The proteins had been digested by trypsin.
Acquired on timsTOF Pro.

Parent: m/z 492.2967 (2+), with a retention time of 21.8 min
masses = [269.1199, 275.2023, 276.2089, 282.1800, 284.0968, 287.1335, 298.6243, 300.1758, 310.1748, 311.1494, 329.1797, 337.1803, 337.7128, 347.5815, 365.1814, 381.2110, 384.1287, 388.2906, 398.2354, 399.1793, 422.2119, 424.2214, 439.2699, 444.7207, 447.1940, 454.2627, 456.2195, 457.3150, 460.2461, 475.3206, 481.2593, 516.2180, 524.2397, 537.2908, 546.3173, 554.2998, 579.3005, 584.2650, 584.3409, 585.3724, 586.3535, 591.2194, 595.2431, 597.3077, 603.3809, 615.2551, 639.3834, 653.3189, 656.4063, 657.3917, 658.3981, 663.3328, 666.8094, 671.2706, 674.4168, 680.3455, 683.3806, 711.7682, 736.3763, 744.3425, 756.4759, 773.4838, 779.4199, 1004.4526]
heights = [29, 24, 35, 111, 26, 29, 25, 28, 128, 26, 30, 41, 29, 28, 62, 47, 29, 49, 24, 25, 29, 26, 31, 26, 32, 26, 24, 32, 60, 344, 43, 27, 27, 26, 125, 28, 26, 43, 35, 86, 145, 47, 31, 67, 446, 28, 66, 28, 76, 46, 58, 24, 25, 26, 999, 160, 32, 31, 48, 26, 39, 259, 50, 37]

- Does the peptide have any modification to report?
  Yes, list cyclisation to pyroglutamate on the N-terminus.

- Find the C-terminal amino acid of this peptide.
  That is lysine (K).

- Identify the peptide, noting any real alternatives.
  [-17.0265]-QVVAQSLKK
Confidence: 0.99

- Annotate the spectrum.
  282.18: a3
287.13: internal AQS
310.17: b3
329.18: internal QSL
337.71: y6(2+)
381.21: b4
388.29: y3
398.24: internal VVAQ
457.32: y4-H2O
475.32: y4
585.37: y5-H2O
586.35: y5-NH3
603.38: y5
656.41: y6-H2O
657.39: y6-NH3
674.42: y6
773.48: y7

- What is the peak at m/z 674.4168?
  Identity of m/z 674.4168: y6 - the last 6 residues (AQSLKK), charge 1+.

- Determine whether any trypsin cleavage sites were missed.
  No cut occurred after K8, so the count is 1.

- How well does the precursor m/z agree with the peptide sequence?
  The error is -2.3 ppm relative to the theoretical m/z of 492.2978.